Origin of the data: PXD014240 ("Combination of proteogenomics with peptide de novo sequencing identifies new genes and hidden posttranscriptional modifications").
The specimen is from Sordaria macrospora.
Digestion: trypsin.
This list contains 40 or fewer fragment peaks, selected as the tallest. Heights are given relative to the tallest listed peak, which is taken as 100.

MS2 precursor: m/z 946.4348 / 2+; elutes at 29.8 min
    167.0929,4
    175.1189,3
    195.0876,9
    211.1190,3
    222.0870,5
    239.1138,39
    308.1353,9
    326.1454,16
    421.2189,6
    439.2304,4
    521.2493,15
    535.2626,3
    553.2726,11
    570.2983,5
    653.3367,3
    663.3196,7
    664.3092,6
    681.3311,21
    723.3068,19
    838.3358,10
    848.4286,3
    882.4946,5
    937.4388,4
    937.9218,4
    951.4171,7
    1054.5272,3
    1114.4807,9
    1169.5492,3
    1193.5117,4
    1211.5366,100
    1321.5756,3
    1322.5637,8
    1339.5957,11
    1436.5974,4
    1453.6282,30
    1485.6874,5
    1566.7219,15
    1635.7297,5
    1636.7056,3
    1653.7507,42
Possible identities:
1. THSLNQPYLDSDMQSR (high)
Modifications: none
Formula: C78H122N24O29S
Monoisotopic mass: 1890.8530 Da
Error: +1.1 ppm
Backbone bonds with an ion: 11 of 15
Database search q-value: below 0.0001
Observed mass: 1890.855 Da
Order taken from the database: T1-H2, S11-D12, M13-S15
Assigned peaks: y(10)+ (1211.5366), y(14)+ (1653.7507), b(2)+ (239.1138), y(12)+ (1453.6282), b(6)+ (681.3311), y(6)+ (723.3068), b(3)+ (326.1454), y(4)+ (521.2493), y(13)+ (1566.7219), y(11)+ (1339.5957), b(5)+ (553.2726), y(7)+ (838.3358), y(9)+ (1114.4807), b(3)-H2O+ (308.1353), y(11)-NH3+ (1322.5637), b(6)-H2O+ (663.3196), y(8)+ (951.4171), b(6)-NH3+ (664.3092), b(4)-H2O+ (421.2189), y(14)-H2O+ (1635.7297), b(4)+ (439.2304), y(12)-NH3+ (1436.5974), precursor-NH3++ (937.9218), b(5)-H2O+ (535.2626), b(10)+ (1169.5492), y(11)-H2O+ (1321.5756), a(2)+ (211.1190), a(6)+ (653.3367), b(9)+ (1054.5272), y(1)+ (175.1189)